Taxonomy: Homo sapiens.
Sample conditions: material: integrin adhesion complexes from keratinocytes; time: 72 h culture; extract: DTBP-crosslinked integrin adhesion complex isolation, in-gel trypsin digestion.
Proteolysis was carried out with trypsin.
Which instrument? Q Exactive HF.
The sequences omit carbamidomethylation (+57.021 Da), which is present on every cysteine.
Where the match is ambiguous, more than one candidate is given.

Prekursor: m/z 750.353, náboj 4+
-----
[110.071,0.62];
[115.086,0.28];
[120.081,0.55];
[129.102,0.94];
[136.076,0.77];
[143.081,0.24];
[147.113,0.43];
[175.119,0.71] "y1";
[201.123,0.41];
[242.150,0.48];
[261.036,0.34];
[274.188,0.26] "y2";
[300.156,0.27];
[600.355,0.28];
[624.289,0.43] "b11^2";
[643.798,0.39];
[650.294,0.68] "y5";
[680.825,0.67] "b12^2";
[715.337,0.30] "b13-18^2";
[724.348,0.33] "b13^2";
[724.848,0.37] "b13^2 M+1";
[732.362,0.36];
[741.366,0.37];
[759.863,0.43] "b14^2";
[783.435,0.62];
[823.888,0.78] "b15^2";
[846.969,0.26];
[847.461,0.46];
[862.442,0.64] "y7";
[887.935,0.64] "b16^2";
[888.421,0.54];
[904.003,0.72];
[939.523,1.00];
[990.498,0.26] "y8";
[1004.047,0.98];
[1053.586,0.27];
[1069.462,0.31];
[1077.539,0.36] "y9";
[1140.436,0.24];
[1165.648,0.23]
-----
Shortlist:
1. TRSDDSSRNEVISAQQM(+15.99)SQIVSCEVR, good, 90%
PTMs: oxidation on M17 | Bonds covered: 12 of 25 | Protein: Cysteine-rich secretory protein LCCL domain-containing 1 (CRISPLD1, Q9H336) | Observed mass: 2997.383 Da